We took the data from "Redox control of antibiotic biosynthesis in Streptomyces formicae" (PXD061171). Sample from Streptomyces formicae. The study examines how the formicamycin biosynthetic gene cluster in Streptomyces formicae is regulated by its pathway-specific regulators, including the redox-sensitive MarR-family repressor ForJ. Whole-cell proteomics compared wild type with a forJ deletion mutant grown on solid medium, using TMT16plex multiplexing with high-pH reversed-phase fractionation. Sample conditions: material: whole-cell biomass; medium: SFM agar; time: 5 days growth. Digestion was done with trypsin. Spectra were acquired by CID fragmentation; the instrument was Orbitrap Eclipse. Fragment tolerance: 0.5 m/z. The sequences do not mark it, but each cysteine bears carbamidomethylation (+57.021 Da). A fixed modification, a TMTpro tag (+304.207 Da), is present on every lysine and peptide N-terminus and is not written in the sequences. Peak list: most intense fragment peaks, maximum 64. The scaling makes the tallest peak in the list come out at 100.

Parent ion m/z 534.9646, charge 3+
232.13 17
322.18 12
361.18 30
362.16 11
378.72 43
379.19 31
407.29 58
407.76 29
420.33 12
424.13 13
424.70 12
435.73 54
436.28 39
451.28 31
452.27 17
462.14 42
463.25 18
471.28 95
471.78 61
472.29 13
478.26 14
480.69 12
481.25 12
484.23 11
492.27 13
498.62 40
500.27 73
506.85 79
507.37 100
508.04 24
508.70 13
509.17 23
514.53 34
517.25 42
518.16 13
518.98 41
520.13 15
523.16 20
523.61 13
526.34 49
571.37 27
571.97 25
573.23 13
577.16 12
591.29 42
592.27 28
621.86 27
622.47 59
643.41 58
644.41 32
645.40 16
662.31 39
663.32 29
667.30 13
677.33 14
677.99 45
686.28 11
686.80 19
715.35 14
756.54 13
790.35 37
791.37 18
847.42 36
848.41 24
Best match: PAAVLGGAAETEGR (confidence 99%)
Calculated mass: 1601.8698 Da
Precursor error: +1.4 ppm
Bond coverage: 9 of 13
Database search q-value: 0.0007
Organism: Streptomyces formicae
Residues the ladder does not order: P1-V4, G13-R14
Fragment matches:
232.13,y2+
361.18,y3+
462.14,y4+
591.29,y5+
662.31,y6+
790.35,y8+
847.42,y9+
424.13,y9++
480.69,y10++
643.41,b4+
756.54,b5+
435.73,b7++
471.28,b8++
506.85,b9++
571.37,b10++
621.86,b11++
686.28,b12++
573.23,y5-H2O+
526.34,b3-H2O+
677.33,b12-H2O++
715.35,b13++ or y7-H2O+
463.25,y4+ 13C
644.41,b4+ 13C
791.37,y8+ 13C
848.41,y9+ 13C